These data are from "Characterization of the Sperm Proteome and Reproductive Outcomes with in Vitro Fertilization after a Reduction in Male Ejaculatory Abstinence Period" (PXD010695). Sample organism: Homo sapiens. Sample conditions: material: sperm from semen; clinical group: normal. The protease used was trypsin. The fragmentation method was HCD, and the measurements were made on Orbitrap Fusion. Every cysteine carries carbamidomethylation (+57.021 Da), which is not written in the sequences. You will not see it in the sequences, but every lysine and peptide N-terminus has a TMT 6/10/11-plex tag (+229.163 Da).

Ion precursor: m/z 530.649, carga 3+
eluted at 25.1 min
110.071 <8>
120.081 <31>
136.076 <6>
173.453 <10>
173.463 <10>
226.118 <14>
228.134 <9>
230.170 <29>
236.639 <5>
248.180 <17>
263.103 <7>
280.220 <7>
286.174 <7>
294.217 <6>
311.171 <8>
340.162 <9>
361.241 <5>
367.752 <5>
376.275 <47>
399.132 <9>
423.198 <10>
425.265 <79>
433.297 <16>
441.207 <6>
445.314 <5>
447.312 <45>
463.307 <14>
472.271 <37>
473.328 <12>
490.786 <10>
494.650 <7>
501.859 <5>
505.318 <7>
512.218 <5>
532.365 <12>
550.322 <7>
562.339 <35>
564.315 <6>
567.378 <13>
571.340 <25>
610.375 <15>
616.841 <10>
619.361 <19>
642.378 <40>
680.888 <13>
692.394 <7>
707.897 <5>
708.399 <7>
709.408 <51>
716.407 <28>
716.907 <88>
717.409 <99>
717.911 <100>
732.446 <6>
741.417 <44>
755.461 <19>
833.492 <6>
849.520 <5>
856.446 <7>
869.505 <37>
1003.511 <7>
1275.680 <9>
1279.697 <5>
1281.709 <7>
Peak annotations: 120.081 [immonium F], 230.170 [intact tag], 294.217 [b1++], 367.752 [b2++], 376.275 [y1], 425.265 [b3++], 463.307 [y2], 490.786 [b4++], 564.315 [b5++], 610.375 [y3], 741.417 [y4], 849.520 [b3], 856.446 [y5], 1003.511 [y6]
Putative IDs:
1) KFDMFSK 99%
Protein match: Phospholipid hydroperoxide glutathione peroxidase GPX4 (GPX4, P36969); Protein positions: 126-132; Organism: Homo sapiens; Measured neutral mass: 1588.925 Da; Specificity: one end was not made by the enzyme; Residues the ladder does not order: none